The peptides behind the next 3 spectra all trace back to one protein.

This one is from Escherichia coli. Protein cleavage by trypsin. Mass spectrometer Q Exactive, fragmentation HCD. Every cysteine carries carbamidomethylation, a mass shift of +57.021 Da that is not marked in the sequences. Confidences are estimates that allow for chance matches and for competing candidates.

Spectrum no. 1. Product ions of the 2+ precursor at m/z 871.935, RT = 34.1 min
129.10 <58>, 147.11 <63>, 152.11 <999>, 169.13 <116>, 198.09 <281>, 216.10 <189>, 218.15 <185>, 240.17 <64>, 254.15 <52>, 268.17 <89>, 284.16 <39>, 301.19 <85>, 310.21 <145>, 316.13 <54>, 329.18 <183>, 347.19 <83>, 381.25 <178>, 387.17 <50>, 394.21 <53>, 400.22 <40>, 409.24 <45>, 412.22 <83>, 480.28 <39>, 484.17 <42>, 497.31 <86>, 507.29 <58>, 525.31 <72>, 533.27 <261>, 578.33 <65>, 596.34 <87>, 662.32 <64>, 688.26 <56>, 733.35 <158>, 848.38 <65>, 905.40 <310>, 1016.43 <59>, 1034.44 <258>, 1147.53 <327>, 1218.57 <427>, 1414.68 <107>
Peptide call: GSALK[+68.0262]ALEGDAEWEAK
Est. probability: 0.99
Next best: none close
Annotation: 1218.57 -> y11; 1147.53 -> y10; 905.40 -> y8; 198.09 -> b3-H2O; 533.27 -> y4; 1034.44 -> y9; 216.10 -> b3; 218.15 -> y2; 329.18 -> b4; 381.25 -> ALK[+68.0262] internal; 733.35 -> y6; 310.21 -> LK[+68.0262] internal; 1414.68 -> y12; 268.17 -> K[+68.0262]A internal; 596.34 -> b6; 497.31 -> a5; 301.19 -> a4; 347.19 -> y3; 525.31 -> b5; 848.38 -> y7; 578.33 -> b6-H2O; 240.17 -> K[+68.0262]A-CO internal; 662.32 -> y5; 147.11 -> y1; 1016.43 -> y9-H2O; 129.10 -> y1-H2O; 507.29 -> b5-H2O; 316.13 -> EW internal; 387.17 -> AEW internal

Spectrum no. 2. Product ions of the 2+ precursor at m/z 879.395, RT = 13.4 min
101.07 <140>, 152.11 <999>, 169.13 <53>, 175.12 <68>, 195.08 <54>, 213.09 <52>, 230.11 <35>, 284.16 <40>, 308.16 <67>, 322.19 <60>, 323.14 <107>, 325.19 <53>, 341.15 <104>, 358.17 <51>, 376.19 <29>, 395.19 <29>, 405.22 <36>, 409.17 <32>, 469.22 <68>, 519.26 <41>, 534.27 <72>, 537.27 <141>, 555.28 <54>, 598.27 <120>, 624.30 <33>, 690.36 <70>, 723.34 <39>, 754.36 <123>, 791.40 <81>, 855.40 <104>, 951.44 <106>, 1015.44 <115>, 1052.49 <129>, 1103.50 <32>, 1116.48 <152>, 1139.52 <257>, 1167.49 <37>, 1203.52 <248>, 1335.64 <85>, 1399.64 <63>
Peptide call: ETQK[+68.0262]STCTGVEM[+15.9949]FR
Est. probability: 0.99
Next best: none close
Annotation: 1139.52 -> y10-CH4SO; 1203.52 -> y10; 1116.48 -> y9; 537.27 -> b4-H2O; 101.07 -> imm. Q; 1052.49 -> y9-CH4SO; 754.36 -> y6; 598.27 -> y4; 1015.44 -> y8; 951.44 -> y8-CH4SO; 341.15 -> b3-H2O; 855.40 -> y7; 1335.64 -> y11-CH4SO; 791.40 -> y7-CH4SO; 534.27 -> y4-CH4SO; 690.36 -> y6-CH4SO; 175.12 -> y1; 469.22 -> y3; 1399.64 -> y11; 322.19 -> y2; 555.28 -> b4; 213.09 -> b2-H2O; 405.22 -> y3-CH4SO; 624.30 -> b5-H2O

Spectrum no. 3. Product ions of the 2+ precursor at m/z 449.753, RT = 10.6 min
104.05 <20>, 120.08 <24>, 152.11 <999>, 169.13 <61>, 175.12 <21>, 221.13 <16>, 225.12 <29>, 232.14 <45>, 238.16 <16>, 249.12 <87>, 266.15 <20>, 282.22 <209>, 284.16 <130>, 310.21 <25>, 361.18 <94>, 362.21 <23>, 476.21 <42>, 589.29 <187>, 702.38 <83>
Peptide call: K[+68.0262]LLDEGR
Est. probability: 0.99
Next best: none close
Annotation: 282.22 -> a2; 589.29 -> y5; 361.18 -> y3; 702.38 -> y6; 169.13 -> a1; 232.14 -> y2; 476.21 -> y4; 310.21 -> b2; 175.12 -> y1

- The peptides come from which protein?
  Elongation factor Tu (tufA, P0A6N3).

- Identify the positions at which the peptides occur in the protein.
  GSALKALEGDAEWEAK (173-188), ETQKSTCTGVEMFR (250-263), KLLDEGR (264-270).

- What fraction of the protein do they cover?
  9%, that is 37 of 394 residues.